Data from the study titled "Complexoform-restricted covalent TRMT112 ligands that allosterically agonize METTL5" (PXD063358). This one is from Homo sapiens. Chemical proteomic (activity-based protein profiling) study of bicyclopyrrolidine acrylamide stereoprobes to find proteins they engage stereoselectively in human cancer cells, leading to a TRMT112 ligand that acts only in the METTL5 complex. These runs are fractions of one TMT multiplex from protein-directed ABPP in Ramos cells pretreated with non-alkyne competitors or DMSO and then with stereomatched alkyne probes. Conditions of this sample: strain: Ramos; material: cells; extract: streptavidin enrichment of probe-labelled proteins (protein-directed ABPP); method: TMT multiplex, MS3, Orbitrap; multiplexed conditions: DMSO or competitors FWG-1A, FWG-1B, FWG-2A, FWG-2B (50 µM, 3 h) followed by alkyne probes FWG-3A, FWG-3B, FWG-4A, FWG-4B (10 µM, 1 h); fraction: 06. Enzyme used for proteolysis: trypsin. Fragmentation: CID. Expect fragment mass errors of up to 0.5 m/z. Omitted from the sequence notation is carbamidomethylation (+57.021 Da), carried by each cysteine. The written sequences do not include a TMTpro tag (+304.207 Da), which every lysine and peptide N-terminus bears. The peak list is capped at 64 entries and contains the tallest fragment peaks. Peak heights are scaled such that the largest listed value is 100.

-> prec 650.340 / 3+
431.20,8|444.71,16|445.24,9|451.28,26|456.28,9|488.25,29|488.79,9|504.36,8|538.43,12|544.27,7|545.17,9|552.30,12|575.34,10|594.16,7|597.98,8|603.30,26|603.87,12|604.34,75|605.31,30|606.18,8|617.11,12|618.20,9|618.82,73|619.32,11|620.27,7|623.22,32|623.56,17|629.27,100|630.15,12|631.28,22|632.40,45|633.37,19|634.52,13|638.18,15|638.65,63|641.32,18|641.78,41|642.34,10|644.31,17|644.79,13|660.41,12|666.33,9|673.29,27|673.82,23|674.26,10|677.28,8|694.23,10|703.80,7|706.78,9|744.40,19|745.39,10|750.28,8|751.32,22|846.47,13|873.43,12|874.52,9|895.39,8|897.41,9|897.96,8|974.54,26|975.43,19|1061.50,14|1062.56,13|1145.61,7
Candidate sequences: {"LADM[Oxidation]HSTEISLQQR": "99%"}
Formula: C75[13C]7H138N22[15N]2O28S | Calculated mass: 1948.0009 Da | Matched intensity: 32% | Bond coverage: 9 of 13 | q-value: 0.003 | Protein match: Nuclear pore complex protein Nup155 (NUP155, O75694) | Protein positions: 1101-1114 | Taxon: Homo sapiens
Matched peaks:
m/z 431.20: y3
m/z 444.71: b5++
m/z 488.25: b6++ or y8++
m/z 544.27: y4
m/z 594.16: b8-H2O++
m/z 603.30: b8++
m/z 604.34: b3
m/z 605.31: b3 isotope
m/z 631.28: y5
m/z 644.31: p-H2O+++
m/z 673.29: y11++
m/z 703.80: b10++
m/z 744.40: y6
m/z 745.39: y6 isotope
m/z 751.32: b4
m/z 873.43: y7
m/z 874.52: y7 isotope
m/z 974.54: y8
m/z 1061.50: y9